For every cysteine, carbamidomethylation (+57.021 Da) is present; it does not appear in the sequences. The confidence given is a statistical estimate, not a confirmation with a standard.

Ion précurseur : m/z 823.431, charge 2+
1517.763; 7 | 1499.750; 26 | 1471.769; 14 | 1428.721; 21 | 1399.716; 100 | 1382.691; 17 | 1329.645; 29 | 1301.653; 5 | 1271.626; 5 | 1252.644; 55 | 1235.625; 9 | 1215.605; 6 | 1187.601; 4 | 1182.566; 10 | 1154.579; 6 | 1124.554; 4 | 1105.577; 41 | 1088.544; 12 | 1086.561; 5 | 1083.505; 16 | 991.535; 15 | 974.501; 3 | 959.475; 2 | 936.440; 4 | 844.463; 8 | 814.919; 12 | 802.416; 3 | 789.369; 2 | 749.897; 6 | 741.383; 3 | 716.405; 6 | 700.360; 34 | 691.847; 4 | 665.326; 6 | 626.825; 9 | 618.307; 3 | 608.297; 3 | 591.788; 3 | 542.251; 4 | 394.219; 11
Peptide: FVFFNFQRENVAK
Conf.: very strong, 99%
Mods: none
Formula: C79H112N20O19
Monoisotopic mass: 1644.8413 Da
Explained intensity: 85%
Peak assignments: 394.22 b3; 608.30 b9++; 618.31 y10-NH3++; 626.83 y10++; 665.33 b10++; 691.85 y11-NH3++; 700.36 y11++; 716.41 y6; 741.38 b12-H2O++; 749.90 y12++; 814.92 parent-NH3++; 844.46 y7; 974.50 y8-NH3; 991.54 y8; 1086.56 b8; 1088.54 y9-NH3; 1105.58 y9; 1187.60 a9; 1215.61 b9; 1235.63 y10-NH3; 1252.64 y10; 1301.65 a10; 1329.65 b10; 1382.69 y11-NH3; 1399.72 y11; 1428.72 b11; 1499.75 b12

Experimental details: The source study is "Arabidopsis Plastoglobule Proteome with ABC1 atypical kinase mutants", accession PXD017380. Sampled organism(s): Arabidopsis thaliana. Experimental condition: strain: Col-0; time: 2.5 weeks growth; medium: soil, 16 hour photoperiod. Peptides were generated by digestion with trypsin. Spectrometer: Q Exactive.